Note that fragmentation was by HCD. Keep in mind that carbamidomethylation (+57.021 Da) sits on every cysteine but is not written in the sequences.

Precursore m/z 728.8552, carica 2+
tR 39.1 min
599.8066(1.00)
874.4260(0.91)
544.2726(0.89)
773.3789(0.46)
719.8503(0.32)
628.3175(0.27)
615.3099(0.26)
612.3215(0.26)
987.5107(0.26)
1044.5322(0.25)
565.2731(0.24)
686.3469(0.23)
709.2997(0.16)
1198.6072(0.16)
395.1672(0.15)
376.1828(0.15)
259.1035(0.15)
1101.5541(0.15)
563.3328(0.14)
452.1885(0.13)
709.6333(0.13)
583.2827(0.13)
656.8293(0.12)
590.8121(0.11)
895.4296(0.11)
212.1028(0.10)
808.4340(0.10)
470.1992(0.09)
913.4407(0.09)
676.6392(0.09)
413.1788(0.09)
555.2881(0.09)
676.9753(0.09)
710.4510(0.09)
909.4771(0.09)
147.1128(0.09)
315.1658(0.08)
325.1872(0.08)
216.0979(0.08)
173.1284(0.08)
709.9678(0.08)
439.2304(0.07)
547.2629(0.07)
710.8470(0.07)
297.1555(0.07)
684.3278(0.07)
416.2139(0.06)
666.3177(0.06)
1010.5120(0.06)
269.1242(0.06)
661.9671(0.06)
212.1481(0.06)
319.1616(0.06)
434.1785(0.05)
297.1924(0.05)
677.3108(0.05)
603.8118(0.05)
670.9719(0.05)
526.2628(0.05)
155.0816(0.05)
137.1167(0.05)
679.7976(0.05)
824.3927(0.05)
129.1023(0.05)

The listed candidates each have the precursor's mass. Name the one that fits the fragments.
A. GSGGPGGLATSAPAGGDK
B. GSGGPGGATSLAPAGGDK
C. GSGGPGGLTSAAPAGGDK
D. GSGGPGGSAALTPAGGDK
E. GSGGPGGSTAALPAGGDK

C (GSGGPGGLTSAAPAGGDK). Matched b and y ions per candidate: 18 for A, 16 for B, 21 for C, 15 for D and 15 for E.

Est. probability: 0.99
Assigned peaks: 129.1023 = y1-18, 147.1128 = y1, 155.0816 = internal GP, 212.1028 = internal GGP, 259.1035 = b4, 269.1242 = internal GGPG, 297.1555 = internal APAG, 319.1616 = y3, 325.1872 = internal PGGL, 376.1828 = y4, 395.1672 = b6-18, 413.1788 = b6, 452.1885 = b7-18, 470.1992 = b7, 526.2628 = y6-18, 544.2726 = y6, 555.2881 = a8, 565.2731 = b8-18, 583.2827 = b8, 599.8066 = y14^2, 615.3099 = y7, 628.3175 = y15^2, 656.8293 = y16^2, 666.3177 = b9-18, 684.3278 = b9, 686.3469 = y8, 719.8503 = prec-18^2, 773.3789 = y9, 824.3927 = b11-18, 874.4260 = y10, 895.4296 = b12-18, 913.4407 = b12, 987.5107 = y11, 1044.5322 = y12, 1101.5541 = y13, 1198.6072 = y14